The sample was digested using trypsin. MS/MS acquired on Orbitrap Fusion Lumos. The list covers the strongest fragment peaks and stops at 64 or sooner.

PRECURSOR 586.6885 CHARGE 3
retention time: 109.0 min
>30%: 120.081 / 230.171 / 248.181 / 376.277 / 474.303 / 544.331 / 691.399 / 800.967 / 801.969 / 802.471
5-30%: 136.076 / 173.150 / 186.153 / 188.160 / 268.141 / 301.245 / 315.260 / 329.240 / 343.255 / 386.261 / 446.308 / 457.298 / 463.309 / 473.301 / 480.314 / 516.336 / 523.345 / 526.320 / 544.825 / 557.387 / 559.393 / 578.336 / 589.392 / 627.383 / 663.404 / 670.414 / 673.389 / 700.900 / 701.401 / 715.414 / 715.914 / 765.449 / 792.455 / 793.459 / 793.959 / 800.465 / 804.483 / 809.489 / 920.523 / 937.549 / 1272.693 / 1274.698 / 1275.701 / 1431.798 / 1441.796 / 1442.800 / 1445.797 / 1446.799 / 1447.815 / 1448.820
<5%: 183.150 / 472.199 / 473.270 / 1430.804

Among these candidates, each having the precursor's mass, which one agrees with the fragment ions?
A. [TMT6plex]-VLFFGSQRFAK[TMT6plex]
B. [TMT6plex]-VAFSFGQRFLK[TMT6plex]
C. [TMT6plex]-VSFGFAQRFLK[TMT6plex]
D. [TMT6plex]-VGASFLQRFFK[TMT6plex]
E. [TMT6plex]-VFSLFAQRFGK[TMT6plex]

[TMT6plex]-VGASFLQRFFK[TMT6plex], option D.

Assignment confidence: very strong, 99%
Peak assignments:
376.277: y1
523.345: y2
670.414: y3
715.414: y10 2+
329.240: b1
386.261: b2
457.298: b3
544.331: b4
691.399: b5
804.483: b6
544.825: b8 2+
809.489: y4-NH3
937.549: y5-NH3
526.320: b4-H2O
673.389: b5-H2O
301.245: a1
516.336: a4
663.404: a5
120.081: imm. F
230.171: cleaved tag